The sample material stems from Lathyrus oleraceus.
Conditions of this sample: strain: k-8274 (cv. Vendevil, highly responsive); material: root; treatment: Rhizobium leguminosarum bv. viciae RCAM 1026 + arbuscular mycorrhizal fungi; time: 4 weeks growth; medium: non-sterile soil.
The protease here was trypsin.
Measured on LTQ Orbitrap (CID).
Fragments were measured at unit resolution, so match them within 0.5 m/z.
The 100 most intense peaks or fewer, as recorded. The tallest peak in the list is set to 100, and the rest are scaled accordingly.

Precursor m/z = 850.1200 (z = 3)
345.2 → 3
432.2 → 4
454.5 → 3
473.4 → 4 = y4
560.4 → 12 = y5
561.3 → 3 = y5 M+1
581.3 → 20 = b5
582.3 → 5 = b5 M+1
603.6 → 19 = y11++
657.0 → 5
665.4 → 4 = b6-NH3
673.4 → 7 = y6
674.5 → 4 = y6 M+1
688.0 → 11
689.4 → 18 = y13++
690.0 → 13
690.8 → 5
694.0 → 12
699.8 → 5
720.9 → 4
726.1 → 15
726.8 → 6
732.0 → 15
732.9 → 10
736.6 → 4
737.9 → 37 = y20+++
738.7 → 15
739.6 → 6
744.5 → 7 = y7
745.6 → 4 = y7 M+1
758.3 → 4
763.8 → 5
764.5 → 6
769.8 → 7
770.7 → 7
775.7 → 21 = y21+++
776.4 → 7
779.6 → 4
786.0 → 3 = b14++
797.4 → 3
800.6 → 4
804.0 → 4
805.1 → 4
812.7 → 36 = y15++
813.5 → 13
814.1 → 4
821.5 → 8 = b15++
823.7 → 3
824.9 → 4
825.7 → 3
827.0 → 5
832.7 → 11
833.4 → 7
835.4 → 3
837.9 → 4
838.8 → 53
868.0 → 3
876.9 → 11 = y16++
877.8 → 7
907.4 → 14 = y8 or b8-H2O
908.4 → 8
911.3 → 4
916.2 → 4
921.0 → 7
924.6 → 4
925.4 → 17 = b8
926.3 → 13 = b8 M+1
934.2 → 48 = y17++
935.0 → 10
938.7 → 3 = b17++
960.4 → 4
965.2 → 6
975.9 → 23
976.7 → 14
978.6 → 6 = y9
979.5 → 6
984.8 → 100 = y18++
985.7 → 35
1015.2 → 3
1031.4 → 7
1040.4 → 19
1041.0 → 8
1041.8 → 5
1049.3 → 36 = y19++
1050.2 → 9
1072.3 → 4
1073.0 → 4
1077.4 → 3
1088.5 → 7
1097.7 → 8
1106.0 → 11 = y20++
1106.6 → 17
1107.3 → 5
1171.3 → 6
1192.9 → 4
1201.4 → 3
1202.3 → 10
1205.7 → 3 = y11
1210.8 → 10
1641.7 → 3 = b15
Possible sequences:
- [Gln->pyro-Glu]-QLLNETNEFVGDKVAYALSLGRK | very strong
Modified residues: cyclisation to pyroglutamate on the N-terminus
Elemental formula: C114H182N30O36
Monoisotopic mass: 2547.3333 Da
Mass error: +1.9 ppm
Intensity explained: 46%
Backbone bonds with an ion: 15 of 22
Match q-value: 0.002
Precursor neutral mass: 2547.338 Da
Stretches of unproven order: Q1-L2, F9-V10, G11-D12, K13-V14, L20-K23